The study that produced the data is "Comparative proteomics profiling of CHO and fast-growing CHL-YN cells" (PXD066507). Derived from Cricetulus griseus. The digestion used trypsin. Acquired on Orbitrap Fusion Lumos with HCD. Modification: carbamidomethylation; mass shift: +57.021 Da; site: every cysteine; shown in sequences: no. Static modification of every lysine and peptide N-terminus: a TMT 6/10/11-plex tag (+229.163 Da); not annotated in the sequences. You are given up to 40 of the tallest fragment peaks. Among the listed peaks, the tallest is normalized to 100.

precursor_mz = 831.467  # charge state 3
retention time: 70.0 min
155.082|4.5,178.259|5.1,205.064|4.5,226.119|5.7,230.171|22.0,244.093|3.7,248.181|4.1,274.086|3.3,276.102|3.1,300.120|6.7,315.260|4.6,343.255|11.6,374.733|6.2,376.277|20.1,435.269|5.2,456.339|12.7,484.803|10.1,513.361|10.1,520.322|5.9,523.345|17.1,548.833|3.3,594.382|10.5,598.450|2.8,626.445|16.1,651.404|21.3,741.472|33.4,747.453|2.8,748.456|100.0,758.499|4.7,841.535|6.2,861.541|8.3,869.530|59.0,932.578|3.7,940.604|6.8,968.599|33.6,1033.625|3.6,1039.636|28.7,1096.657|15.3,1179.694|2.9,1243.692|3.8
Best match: IIGLDQVAGM[+15.9949]SETALPGAFK - confident, 99%
Modified residues: oxidation on M10; Elemental formula: C106[13C]8H188N24[15N]2O33S; Calculated monoisotopic mass: 2491.3762 Da; Matched intensity: 90%; Residues the ladder does not order: S11-E12
Ions assigned:
* 155.082 = int. PG
* 205.064 = int. GM[+15.9949]
* 226.119 = int. PGA
* 230.171 = whole tag
* 244.093 = int. DQ
* 276.102 = int. AGM[+15.9949]
* 315.260 = a1
* 343.255 = b1
* 374.733 = y5++
* 376.277 = y1
* 456.339 = b2
* 513.361 = b3
* 523.345 = y2
* 594.382 = y3
* 598.450 = a4
* 626.445 = b4
* 651.404 = y4
* 741.472 = b5
* 748.456 = y5
* 841.535 = a6
* 861.541 = y6
* 869.530 = b6
* 932.578 = y7
* 940.604 = a7
* 968.599 = b7
* 1033.625 = y8
* 1039.636 = b8
* 1096.657 = b9
* 1179.694 = b10-CH4SO
* 1243.692 = b10